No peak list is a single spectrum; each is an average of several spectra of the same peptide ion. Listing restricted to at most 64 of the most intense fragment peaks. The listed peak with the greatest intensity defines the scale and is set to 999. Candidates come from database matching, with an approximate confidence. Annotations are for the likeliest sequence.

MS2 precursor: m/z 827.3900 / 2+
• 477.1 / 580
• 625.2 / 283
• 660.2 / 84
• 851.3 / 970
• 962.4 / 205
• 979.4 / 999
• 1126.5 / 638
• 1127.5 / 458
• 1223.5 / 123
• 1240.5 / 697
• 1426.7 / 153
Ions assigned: 477.1: y4, 851.3: y7, 962.4: y8-NH3, 979.4: y8, 1126.5: y9, 1127.5: y9 iso1, 1223.5: y10-NH3, 1240.5: y10
Candidate: NNGQNFQVQFQSSR (very likely)
Mods: none | Formula: C69H104N24O24 | Theoretical neutral mass: 1652.7655 Da | Cleavages seen: 5 of 13 | Order not fixed by the main ion series: N1-Q4, V8-F10, Q11-R14

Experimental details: The sample was sourced from Zea mays. Fragmentation | HCD. The fragment scans are low resolution (about ±0.5 m/z).